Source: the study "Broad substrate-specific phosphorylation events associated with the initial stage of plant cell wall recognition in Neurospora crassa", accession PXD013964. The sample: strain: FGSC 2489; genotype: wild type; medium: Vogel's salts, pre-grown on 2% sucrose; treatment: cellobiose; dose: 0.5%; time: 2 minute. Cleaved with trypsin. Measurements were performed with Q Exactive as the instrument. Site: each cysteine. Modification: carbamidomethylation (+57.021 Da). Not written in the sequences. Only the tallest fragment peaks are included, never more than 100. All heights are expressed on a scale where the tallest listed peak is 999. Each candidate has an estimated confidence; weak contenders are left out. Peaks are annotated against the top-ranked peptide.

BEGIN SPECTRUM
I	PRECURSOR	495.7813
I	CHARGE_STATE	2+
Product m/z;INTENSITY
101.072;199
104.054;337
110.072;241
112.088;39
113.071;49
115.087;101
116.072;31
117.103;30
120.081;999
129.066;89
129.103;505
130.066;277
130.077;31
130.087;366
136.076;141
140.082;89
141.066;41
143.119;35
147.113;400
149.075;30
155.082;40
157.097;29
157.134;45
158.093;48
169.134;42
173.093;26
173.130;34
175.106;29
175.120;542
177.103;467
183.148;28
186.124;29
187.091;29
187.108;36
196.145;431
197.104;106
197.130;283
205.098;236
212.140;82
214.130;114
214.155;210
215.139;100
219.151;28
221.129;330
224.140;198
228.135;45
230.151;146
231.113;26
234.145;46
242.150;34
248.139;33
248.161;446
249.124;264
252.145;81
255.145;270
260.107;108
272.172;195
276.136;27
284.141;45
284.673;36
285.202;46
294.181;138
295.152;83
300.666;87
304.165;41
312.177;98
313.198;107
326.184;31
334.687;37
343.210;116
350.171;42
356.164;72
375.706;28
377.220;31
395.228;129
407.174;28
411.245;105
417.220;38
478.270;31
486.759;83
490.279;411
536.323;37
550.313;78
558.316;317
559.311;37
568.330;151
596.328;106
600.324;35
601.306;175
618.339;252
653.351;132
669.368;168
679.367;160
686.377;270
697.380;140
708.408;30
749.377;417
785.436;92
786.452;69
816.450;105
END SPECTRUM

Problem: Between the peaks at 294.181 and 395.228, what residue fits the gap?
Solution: The spacing comes out at 101.047. That corresponds to threonine (T), residue mass 101.048.

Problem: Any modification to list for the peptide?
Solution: Negative.

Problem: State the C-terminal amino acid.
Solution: Residue: lysine (K).

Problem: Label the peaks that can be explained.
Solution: y1+ +K (147.113) | y2+ +F (294.181) | y3+ +T (395.228) | b2+ +GR (214.130) | b3+ +V (313.198) | b5+ +PW (596.328) | b6+ +T (697.380) | y1-H2O+ (129.103) | y1-NH3+ (130.087) | y3-H2O+ (377.220) | b2-NH3+ (197.104) | b6-H2O+ (679.367) | a3+ (285.202) | Imm-R-NH3 (112.088) | Imm-F (120.081)

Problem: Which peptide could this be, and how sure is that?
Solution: GRVPWTFK, fairly high, 95%

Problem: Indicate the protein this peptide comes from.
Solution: Electron transfer flavoprotein-ubiquinone oxidoreductase (NCU04768, Q7S640), residues 507 to 514.

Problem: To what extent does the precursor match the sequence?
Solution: Against the calculated m/z of 495.7796, the error is +3.4 ppm.

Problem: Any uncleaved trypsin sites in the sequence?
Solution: No cut occurred after R2, so the count is 1.

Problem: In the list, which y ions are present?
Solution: y1, y2 and y3.